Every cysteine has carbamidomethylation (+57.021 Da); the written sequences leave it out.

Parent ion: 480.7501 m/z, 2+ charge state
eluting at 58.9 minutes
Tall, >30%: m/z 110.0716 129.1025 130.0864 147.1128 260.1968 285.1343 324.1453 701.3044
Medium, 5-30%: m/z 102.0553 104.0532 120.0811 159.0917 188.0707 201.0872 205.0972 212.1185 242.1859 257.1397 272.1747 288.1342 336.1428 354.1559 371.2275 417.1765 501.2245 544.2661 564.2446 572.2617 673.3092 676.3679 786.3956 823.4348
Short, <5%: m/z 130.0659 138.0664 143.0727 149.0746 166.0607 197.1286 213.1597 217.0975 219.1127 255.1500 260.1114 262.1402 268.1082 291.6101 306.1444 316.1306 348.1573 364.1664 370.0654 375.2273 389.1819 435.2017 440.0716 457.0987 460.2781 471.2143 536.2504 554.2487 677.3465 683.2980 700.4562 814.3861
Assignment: HFS(-h2o)FAEIK (fairly confident)
Modified residues: dehydration on S3; Explained intensity: 79%; Observed mass: 959.486 Da
Peak labels: 147.1128 [y1], 260.1968 [y2], 460.2781 [y4], 676.3679 [y6], 823.4348 [y7], 285.1343 [b2], 354.1559 [b3], 501.2245 [b4], 572.2617 [b5], 701.3044 [b6], 814.3861 [b7], 129.1025 [y1-H2O], 130.0864 [y1-NH3], 242.1859 [y2-H2O], 371.2275 [y3-H2O], 336.1428 [b3-H2O], 554.2487 [b5-H2O], 683.2980 [b6-H2O], 257.1397 [a2], 544.2661 [a5], 673.3092 [a6], 786.3956 [a7], 201.0872 [internal AE], 217.0975 [internal FS(-h2o)], 219.1127 [internal FA], 288.1342 [internal S(-h2o)FA], 348.1573 [internal FAE], 364.1664 [internal FS(-h2o)F], 417.1765 [internal S(-h2o)FAE], 435.2017 [internal FS(-h2o)FA], 102.0553 [imm E], 110.0716 [imm H], 120.0811 [imm F]

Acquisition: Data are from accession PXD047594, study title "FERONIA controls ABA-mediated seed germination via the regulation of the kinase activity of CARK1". organism=Arabidopsis thaliana. Experimental condition: material: immunoprecipitated protein; extract: immunoprecipitation, tryptic digest. Enzyme: trypsin. Which instrument and fragmentation? Q Exactive HF and HCD.